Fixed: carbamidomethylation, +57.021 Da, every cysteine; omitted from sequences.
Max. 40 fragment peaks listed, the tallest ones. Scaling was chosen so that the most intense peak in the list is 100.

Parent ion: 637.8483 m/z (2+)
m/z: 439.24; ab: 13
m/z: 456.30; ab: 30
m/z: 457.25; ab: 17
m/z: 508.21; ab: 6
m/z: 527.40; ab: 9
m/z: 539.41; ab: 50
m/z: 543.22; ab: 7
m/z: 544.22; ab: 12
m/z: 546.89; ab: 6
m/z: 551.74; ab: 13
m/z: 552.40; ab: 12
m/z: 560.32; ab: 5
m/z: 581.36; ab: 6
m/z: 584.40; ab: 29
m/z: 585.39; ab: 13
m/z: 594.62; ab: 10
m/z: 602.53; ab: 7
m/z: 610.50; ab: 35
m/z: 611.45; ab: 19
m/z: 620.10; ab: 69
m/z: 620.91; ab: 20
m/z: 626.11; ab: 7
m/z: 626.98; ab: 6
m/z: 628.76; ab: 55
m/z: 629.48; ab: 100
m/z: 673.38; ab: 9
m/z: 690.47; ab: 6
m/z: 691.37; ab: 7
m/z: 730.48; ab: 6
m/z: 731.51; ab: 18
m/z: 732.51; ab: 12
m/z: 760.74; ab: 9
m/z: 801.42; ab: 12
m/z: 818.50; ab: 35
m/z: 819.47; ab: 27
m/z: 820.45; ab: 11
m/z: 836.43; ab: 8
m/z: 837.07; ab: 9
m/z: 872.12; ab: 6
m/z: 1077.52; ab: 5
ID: TAGGGLSFGAPALR (90%)
Chemical formula: C56H91N17O17
Calculated mass: 1273.6779 Da
Bond coverage: 5 of 13
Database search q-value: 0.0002
Source protein: Nuclear pore protein (CHLRE_17g717800v5, A0A2K3CQ27)
Residues: 175-188
Taxon: Chlamydomonas reinhardtii
Observed mass: 1273.682 Da
Interpreted peaks: 456.30 y4 | 527.40 y5 | 584.40 y6 | 731.51 y7 | 818.50 y8 | 457.25 b6 | 544.22 b7 | 691.37 b8 | 819.47 b10 | 439.24 b6-H2O | 673.38 b8-H2O | 730.48 b9-H2O | 801.42 b10-H2O | 628.76 precursor-H2O 2+ | 585.39 y6 13C | 820.45 b10 13C

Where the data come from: Sample source (organism): Chlamydomonas reinhardtii. Native lysis (liquid N2 grinding, freeze-thaw, NP40 buffer, sonication) or CelLytic PN nuclear extraction; SEC (BioSep-SEC-s4000) or mixed-bed ion exchange (PolyWAX-PolyWAX-PolyCAT); trypsin digestion (SP3 or in solution); C18 desalting; 75 min topspeed CID LC-MS/MS on Orbitrap Fusion or Fusion Lumos. Sample details: run type: fraction series; strain: UTEX 2337 (cell wall-less); material: whole cells; extract: nuclear extract (CelLytic PN kit); method: size exclusion fractionation (BioSep-SEC-s4000), Orbitrap Fusion; fraction: 27. Protease for the digest: trypsin. Low-resolution MS/MS; allow 0.5 m/z on fragment masses.